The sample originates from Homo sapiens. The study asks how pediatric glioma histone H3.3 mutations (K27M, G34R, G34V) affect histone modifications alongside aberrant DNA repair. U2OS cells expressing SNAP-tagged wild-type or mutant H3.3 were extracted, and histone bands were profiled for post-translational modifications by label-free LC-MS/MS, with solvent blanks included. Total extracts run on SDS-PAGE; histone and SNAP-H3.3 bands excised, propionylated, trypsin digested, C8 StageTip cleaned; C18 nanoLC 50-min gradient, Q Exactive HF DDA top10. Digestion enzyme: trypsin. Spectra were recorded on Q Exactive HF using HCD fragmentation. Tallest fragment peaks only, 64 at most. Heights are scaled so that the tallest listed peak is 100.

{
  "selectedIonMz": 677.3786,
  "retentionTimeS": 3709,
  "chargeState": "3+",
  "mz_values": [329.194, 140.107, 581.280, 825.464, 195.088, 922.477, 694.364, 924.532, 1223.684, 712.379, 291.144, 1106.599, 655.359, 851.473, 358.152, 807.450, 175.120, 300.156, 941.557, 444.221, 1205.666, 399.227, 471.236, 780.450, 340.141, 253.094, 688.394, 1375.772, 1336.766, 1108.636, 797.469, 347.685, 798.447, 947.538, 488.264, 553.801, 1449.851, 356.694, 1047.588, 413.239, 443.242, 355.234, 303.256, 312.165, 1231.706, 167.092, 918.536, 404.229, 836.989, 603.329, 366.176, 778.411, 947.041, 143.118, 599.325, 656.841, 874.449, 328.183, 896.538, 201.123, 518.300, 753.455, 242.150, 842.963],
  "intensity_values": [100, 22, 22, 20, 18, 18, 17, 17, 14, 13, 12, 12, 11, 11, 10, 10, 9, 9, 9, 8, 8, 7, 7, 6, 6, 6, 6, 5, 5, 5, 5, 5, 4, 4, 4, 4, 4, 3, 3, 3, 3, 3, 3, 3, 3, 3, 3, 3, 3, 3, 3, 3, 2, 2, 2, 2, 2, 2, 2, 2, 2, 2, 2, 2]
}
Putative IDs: {"HGYIK[Propionyl]GIVK[Propionyl]DIIHDPGR": 0.90}
Modifications: propionylation on K5 and propionylation on K9
Chemical formula: C93H148N26O25
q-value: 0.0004
Source protein: Large ribosomal subunit protein uL2 (RPL8, P62917)
Protein positions: 38-54
Residues the ladder does not order: P15-G16
Fragment annotation: 175.12 (y1 +R), 329.19 (y3 +PG), 444.22 (y4 +D), 581.28 (y5 +H), 291.14 (y5^2+), 694.36 (y6 +I), 347.69 (y6^2+), 807.45 (y7 +I), 404.23 (y7^2+), 922.48 (y8 +D), 1106.60 (y9 +K[Propionyl]), 553.80 (y9^2+), 1205.67 (y10 +V), 1375.77 (y12 +GI), 688.39 (y12^2+), 780.45 (y13^2+ +K[Propionyl]), 836.99 (y14^2+ +I), 947.04 (y16^2+ +GY), 195.09 (b2 +HG), 358.15 (b3 +Y), 471.24 (b4 +I), 655.36 (b5 +K[Propionyl]), 328.18 (b5^2+), 712.38 (b6 +G), 356.69 (b6^2+), 825.46 (b7 +I), 413.24 (b7^2+), 924.53 (b8 +V), 1223.68 (b10 +K[Propionyl]D), 1336.77 (b11 +I), 1449.85 (b12 +I), 851.47 (b14^2+ +HD), 312.17 (y3-NH3), 340.14 (b3-H2O), 842.96 (b14-NH3^2+), 167.09 (a2), 443.24 (a4), 797.47 (a7), 896.54 (a8), 242.15 (internal-K[Propionyl]G), 253.09 (internal-HD), 300.16 (internal-K[Propionyl]D), 355.23 (internal-IK[Propionyl]G), 366.18 (internal-IHD), 399.23 (internal-VK[Propionyl]D), 518.30 (internal-GYIK[Propionyl]), 947.54 (y16^2+ isotope)